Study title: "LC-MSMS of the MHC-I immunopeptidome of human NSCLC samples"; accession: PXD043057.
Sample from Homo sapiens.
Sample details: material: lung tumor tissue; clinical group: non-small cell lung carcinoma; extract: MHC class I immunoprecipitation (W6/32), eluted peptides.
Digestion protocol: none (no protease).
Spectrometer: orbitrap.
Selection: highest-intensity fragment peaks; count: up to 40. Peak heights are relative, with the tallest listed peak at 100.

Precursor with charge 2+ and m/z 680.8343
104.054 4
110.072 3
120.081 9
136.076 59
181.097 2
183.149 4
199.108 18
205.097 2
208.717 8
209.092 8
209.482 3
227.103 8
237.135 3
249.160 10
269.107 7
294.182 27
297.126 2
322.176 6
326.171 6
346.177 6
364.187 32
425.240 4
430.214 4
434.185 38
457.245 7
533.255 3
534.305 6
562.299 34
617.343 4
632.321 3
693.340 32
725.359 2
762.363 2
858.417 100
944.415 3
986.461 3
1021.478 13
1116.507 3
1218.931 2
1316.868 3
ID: EPIYPEVVHMF (confident, 99%)
Mods: none | Elemental formula: C65H93N13O17S | Backbone bonds with an ion: 7 of 10 | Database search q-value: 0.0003 | Taxon: Homo sapiens | Observed mass: 1359.654 Da
Fragment ions:
immonium M: 104.05
immonium H: 110.07
immonium F: 120.08
immonium Y: 136.08
a2: 199.11
b2-H2O: 209.09
b2: 227.10
internal-VH: 237.14
internal-HM: 269.11
y2: 297.13
b3-H2O: 322.18
internal-PEV: 326.17
internal-PEVV: 425.24
y3: 434.19
y4: 533.26
internal-PEVVH: 562.30
y5: 632.32
internal-PEVVHM: 693.34
y7: 858.42
y8: 1021.48